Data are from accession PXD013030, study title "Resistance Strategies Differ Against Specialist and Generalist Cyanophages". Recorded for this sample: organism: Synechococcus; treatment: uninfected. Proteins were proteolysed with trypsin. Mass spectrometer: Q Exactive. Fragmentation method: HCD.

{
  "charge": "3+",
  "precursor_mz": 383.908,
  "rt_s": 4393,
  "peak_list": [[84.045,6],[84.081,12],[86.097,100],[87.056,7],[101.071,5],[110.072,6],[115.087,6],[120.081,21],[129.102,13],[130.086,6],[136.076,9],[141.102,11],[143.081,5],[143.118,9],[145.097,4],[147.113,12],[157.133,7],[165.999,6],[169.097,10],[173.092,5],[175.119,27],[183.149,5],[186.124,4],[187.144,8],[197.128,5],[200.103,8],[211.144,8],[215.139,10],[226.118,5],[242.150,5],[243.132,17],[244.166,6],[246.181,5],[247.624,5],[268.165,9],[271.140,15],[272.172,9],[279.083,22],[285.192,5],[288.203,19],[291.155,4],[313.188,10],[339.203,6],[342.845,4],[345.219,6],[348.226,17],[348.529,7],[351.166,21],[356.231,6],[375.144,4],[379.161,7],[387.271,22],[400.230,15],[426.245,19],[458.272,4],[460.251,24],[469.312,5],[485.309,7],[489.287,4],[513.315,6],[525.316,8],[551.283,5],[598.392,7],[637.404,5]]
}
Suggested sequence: (cam)-LKVAPAIQPR
Reliability: 0.45
Next best: LK(cam)VAPAIQPR (0.20)
Localization is not certain.
Identified fragments for the leading candidate: 86.097 is imm. L/I; 175.119 is y1; 400.230 is y3; 84.081 is imm. K-NH3; 141.102 is b2-H2O²⁺; 313.188 is int(AIQ); 143.118 is a1; 272.172 is y2; 268.165 is int(VAP); 84.045 is imm. Q-NH3; 513.315 is y4; 339.203 is int(IQP); 637.404 is b6; 469.312 is b4; 101.071 is imm. Q